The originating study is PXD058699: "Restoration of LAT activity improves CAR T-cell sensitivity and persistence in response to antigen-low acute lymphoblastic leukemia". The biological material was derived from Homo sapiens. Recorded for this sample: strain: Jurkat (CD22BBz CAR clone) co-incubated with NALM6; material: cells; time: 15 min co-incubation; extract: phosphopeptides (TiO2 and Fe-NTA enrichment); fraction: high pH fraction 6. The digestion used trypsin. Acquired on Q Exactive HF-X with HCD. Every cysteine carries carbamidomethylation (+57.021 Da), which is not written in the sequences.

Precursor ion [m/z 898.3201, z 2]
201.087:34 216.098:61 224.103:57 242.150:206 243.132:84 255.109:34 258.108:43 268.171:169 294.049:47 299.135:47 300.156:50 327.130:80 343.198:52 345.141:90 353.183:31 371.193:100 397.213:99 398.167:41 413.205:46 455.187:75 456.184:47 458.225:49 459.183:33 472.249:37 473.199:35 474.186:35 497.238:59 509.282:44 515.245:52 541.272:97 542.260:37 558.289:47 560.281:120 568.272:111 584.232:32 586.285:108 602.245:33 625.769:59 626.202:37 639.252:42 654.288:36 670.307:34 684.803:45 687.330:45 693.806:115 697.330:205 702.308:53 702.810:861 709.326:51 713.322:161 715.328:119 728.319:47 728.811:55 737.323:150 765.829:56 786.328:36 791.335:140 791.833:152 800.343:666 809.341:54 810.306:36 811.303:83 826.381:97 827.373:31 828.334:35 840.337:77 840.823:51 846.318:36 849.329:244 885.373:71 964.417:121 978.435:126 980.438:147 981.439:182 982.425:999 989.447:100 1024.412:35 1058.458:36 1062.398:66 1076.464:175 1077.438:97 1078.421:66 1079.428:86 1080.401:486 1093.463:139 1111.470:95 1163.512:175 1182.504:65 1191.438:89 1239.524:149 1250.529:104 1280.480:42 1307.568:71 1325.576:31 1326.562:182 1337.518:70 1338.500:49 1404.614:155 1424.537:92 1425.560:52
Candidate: S(ph)GS(ph)PGSSSYEHYESR(+6)
Confidence: very high
Other possibilities: none close
Modifications: phosphorylation on S1, phosphorylation on S3 and a heavy SILAC label on R15
Elemental formula: C61[13C]6H98N20O34P2
Calculated mass: 1794.6231 Da
Precursor mass error: +1.4 ppm
Matched intensity: 30%
Cleavages seen: 11 of 14
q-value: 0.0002
Protein's organism: Homo sapiens
Residues the ladder does not order: S1-S3, S14-R15
Peak assignments:
268.17: y2
294.05: b3-H3PO4
397.21: y3
542.26: y4-H2O
560.28: y4
625.77: y10²⁺
654.29: y11²⁺
693.81: y12-H2O²⁺
697.33: y5
702.81: y12²⁺
737.32: y13-H3PO4²⁺
765.83: y14-H3PO4²⁺
809.34: y6-NH3
826.38: y6
849.33: precursor-H3PO4²⁺
989.45: y7
1058.46: y8-H2O
1076.46: y8
1163.51: y9
1250.53: y10
1307.57: y11
1404.61: y12